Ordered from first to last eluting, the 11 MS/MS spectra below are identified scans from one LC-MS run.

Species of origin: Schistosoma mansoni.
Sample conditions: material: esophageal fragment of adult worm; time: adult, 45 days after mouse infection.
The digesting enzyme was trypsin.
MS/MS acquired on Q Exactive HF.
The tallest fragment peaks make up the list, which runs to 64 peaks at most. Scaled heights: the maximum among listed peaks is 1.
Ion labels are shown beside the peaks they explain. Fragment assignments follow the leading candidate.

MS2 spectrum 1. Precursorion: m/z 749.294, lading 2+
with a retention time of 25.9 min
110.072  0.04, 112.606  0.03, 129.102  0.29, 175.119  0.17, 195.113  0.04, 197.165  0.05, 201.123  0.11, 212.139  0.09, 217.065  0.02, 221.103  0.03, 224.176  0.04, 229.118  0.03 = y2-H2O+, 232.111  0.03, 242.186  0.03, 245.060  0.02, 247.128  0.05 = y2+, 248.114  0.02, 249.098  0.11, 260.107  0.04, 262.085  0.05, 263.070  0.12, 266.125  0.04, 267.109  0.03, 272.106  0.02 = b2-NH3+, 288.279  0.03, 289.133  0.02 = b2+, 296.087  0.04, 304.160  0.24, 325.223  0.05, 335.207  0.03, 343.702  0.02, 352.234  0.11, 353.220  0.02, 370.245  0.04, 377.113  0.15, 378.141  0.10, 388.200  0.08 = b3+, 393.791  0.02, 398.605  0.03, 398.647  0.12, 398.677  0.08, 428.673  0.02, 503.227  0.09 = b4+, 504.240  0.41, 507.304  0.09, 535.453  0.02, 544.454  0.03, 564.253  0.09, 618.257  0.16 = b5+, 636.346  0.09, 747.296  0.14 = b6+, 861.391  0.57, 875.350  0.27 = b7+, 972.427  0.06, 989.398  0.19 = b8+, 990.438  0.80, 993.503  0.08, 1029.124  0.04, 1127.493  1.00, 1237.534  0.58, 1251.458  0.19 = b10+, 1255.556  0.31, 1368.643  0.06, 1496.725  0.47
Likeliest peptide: KC(cam)VDDEQNM(ox)DLD (90%)
Another precursor seems to contribute: KIQHEIEDAEER, 2+, precursor 748.87. Ions: 175.12 (y1+); 242.19 (b2+); 304.16 (y2+); 370.25 (b3+); 504.24 (y4+); 507.30 (b4+); 636.35 (b5+); 861.39 (y7+); 990.44 (y8+); 993.50 (b8+); 1127.49 (y9+); 1255.56 (y10+); 1368.64 (y11+)

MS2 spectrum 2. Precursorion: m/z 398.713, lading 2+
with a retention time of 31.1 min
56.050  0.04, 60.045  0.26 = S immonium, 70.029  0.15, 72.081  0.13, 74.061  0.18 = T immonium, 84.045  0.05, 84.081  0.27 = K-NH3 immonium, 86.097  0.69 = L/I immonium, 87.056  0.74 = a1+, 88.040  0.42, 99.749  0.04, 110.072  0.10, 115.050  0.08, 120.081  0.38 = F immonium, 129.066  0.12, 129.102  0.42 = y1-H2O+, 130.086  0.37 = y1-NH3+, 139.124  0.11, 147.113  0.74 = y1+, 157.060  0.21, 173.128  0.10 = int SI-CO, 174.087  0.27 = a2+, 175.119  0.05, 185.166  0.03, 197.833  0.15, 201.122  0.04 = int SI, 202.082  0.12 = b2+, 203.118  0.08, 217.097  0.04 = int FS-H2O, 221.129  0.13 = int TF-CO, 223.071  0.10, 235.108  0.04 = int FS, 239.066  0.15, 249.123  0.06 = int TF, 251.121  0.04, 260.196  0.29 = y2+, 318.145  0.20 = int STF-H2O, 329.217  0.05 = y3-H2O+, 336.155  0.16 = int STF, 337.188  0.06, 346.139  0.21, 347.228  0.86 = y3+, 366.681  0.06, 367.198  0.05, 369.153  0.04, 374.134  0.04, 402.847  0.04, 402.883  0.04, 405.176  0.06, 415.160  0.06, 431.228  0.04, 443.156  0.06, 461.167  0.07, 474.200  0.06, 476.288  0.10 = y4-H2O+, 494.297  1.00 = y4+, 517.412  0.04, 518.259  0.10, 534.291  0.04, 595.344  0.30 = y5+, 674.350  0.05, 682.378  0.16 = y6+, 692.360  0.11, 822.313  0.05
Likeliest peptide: NSTFSIK (99%)

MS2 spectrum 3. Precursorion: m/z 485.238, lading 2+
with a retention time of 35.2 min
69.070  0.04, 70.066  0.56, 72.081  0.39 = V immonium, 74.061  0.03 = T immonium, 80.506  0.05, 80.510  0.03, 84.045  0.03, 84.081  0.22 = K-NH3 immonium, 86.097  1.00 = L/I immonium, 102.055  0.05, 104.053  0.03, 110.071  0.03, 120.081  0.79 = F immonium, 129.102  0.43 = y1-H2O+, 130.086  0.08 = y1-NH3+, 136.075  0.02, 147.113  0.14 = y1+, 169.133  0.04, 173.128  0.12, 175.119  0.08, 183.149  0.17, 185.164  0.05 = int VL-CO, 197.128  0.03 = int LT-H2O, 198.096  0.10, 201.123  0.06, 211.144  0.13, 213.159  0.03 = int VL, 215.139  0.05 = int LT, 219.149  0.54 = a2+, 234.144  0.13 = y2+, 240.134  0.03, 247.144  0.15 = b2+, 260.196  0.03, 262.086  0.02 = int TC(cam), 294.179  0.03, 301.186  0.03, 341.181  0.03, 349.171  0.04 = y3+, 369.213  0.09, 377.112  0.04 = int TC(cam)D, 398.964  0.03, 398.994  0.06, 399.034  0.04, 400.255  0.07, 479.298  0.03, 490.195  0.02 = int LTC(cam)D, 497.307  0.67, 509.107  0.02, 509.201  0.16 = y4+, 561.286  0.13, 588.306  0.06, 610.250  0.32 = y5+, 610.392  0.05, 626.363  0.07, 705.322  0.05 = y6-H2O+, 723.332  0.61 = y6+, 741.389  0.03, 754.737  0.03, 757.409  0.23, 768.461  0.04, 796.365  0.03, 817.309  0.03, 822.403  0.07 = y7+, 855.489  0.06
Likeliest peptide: FVLTC(cam)DSK (99%)
Another precursor seems to contribute: ISGTLPPVGK, 2+, precursor 484.79. Ions: 201.12 (b2+); 400.26 (y4+); 497.31 (y5+); 610.39 (y6+); 768.46 (y8+); 855.49 (y9+)

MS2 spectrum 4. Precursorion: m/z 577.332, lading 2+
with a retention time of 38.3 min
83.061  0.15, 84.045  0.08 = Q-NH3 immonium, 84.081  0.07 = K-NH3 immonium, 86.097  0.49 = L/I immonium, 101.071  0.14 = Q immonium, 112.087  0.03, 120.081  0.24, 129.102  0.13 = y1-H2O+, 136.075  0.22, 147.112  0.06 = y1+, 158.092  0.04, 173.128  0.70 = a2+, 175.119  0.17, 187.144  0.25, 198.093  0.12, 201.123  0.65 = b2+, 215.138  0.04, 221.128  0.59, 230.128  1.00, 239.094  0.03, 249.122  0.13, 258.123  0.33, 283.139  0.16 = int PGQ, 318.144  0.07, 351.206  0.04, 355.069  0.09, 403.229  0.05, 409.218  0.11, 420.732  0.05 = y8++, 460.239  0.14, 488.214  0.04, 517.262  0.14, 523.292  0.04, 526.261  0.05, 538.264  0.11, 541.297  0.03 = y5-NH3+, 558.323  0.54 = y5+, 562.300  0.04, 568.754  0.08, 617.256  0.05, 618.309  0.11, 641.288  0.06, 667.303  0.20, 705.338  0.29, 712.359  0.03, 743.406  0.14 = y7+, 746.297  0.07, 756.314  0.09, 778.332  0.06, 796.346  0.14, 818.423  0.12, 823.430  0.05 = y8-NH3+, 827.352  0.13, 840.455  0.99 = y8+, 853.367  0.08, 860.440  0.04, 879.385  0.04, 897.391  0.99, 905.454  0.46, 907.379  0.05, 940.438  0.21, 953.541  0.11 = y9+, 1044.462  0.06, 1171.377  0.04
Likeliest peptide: TVIPGQPSLNK (99%)
Another precursor seems to contribute: TFSLSTGPSEK, 2+, precursor 577.29. Ions: 249.12 (b2+); 460.24 (y4+); 517.26 (y5+); 618.31 (y6+); 705.34 (y7+); 818.42 (y8+); 905.45 (y9+)

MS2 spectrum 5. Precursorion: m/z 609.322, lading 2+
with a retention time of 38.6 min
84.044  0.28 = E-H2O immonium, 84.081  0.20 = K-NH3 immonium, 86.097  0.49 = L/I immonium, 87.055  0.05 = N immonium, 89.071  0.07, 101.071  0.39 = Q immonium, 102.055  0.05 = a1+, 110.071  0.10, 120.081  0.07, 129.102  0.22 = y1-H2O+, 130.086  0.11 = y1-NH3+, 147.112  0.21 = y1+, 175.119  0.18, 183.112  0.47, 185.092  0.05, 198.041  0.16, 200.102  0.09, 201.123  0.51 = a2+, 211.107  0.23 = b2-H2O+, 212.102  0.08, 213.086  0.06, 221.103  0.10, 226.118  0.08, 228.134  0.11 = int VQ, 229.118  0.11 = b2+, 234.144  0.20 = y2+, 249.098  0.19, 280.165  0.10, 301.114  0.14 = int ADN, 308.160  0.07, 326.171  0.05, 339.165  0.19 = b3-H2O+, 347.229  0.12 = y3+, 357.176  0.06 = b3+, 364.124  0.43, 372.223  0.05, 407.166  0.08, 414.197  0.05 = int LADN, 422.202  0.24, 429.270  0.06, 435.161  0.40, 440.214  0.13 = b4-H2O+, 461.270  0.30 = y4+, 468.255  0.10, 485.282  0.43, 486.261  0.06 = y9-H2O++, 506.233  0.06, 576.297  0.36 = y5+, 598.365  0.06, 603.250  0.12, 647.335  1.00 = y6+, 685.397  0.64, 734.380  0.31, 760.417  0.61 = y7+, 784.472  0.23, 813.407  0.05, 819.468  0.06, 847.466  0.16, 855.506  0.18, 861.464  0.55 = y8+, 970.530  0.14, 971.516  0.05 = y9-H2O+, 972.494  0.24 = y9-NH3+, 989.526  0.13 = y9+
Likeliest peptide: EVQTLADNLSK (99%)

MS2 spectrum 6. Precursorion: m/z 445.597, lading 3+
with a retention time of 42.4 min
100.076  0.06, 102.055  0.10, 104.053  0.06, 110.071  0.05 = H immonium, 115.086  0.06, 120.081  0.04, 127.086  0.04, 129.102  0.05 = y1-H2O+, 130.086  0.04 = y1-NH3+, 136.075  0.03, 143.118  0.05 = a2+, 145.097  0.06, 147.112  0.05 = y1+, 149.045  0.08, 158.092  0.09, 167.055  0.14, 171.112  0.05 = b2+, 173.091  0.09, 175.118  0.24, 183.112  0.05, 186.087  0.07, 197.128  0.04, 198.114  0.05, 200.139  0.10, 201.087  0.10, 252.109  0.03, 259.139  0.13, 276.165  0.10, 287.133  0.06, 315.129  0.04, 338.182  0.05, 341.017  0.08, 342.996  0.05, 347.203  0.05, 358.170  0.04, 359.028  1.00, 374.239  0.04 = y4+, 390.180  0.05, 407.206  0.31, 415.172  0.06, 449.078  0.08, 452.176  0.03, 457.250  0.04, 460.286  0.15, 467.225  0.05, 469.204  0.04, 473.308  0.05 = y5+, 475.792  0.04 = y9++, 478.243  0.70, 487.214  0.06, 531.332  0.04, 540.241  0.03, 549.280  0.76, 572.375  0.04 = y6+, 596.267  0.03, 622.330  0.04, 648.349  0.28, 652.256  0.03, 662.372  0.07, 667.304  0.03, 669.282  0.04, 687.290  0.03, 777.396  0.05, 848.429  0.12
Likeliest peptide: LGVDHQIVVGGIK (90%)
Another precursor seems to contribute: ATNAEAEVAAMTR, 3+, precursor 445.55. Ions: 173.09 (b2+); 175.12 (y1+); 276.17 (y2+); 287.13 (b3+); 358.17 (b4+); 407.21 (y3+); 478.24 (y4+); 487.21 (b5+); 549.28 (y5+); 648.35 (y6+); 687.29 (b7+); 777.40 (y7+); 848.43 (y8+)

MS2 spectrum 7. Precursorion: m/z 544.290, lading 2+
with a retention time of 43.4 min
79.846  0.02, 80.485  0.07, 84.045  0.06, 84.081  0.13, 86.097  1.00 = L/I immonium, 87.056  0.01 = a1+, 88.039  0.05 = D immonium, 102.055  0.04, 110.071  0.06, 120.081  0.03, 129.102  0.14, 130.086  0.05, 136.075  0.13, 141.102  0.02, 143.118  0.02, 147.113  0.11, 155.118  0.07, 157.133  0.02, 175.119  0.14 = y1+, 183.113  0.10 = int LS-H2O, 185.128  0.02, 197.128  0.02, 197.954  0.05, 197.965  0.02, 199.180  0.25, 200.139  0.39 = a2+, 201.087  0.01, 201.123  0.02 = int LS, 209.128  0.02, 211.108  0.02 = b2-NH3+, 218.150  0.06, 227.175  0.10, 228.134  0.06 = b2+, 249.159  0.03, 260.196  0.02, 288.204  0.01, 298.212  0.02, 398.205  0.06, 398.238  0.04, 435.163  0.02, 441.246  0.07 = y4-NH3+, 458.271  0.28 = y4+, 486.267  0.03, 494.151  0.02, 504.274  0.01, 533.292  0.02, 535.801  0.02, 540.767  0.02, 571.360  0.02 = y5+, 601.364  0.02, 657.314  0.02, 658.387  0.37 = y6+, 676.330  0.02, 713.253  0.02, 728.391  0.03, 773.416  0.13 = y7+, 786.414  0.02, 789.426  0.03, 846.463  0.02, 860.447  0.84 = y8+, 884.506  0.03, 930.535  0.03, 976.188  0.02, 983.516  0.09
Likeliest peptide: NLSDSIPSVR (99%)

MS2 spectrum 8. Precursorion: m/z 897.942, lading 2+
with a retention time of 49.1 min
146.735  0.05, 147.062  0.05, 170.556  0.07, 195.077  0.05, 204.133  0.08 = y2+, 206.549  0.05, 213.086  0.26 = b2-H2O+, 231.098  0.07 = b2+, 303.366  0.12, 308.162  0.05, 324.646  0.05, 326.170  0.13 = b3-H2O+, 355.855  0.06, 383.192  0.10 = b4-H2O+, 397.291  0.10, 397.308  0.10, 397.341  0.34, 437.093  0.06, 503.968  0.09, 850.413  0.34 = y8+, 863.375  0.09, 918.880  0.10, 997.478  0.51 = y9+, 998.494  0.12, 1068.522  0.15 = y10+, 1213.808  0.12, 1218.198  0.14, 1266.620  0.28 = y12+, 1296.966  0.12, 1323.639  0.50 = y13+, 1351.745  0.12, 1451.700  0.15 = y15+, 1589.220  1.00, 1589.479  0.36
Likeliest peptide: ETIGAGPTAFTETDTVGK (90%)

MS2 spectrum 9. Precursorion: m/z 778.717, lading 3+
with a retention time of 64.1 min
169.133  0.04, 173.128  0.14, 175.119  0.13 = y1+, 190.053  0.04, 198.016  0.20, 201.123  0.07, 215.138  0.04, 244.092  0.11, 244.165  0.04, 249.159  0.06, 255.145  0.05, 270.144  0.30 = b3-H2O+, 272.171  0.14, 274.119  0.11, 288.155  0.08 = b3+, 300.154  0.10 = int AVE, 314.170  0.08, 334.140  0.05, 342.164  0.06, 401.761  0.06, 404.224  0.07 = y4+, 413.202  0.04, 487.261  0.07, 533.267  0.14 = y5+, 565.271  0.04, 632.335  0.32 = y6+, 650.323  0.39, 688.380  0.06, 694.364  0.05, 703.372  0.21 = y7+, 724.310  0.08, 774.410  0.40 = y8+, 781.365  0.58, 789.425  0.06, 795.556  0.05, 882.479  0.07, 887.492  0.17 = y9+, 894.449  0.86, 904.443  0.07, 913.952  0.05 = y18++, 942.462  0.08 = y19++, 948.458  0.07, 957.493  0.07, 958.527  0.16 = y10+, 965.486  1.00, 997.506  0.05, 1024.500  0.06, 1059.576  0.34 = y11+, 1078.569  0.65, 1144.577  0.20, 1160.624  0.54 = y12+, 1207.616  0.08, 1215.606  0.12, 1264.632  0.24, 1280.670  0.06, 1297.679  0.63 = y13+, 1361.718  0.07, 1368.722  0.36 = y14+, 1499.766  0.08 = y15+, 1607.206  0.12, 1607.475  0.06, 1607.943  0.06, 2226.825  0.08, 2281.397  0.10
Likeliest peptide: SSLYGPTEMAHTTAIAAVEAASR (99%)
Another precursor seems to contribute: GSFGELALMYNTPR, 2+, precursor 778.38. Ions: 272.17 (y2+); 487.26 (y4+); 650.32 (y5+); 781.37 (y6+); 894.45 (y7+); 965.49 (y8+); 1078.57 (y9+); 1207.62 (y10+); 1264.63 (y11+)

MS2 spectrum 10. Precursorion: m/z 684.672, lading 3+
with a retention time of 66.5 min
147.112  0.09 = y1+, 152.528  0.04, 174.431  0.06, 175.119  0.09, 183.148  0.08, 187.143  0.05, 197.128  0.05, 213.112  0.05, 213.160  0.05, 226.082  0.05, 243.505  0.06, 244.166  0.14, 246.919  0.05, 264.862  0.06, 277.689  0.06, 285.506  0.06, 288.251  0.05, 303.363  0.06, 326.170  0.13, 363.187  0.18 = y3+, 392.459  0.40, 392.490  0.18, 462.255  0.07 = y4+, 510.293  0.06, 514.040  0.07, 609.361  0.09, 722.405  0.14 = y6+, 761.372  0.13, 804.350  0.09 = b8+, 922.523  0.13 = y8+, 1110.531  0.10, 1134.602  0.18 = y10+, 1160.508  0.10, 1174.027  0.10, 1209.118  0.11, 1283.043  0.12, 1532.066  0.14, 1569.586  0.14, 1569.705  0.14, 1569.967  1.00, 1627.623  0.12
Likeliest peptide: TPASANFDNPDSLFLVSEK (90%)

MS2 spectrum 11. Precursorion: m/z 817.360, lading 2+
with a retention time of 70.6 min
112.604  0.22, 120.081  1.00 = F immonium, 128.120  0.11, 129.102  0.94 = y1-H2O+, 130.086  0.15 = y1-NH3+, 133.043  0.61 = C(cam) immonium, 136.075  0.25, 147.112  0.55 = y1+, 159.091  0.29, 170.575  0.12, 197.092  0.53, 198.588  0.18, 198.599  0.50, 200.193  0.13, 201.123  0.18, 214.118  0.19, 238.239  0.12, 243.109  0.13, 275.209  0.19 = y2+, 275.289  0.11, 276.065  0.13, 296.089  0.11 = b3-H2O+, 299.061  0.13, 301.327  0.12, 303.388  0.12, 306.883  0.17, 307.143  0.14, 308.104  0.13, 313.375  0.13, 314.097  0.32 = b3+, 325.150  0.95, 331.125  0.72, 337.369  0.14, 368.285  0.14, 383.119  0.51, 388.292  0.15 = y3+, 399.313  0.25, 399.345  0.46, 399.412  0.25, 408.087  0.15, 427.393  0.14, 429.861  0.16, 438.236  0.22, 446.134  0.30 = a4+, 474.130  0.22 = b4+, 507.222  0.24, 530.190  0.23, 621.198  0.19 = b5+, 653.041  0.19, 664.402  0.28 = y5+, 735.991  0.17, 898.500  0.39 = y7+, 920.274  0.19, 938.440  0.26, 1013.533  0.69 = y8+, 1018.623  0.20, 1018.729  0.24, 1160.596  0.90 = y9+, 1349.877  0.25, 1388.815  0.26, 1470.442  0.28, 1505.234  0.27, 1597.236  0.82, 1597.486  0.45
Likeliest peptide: (pyro)-QSDC(cam)FDSFFELKK (99%)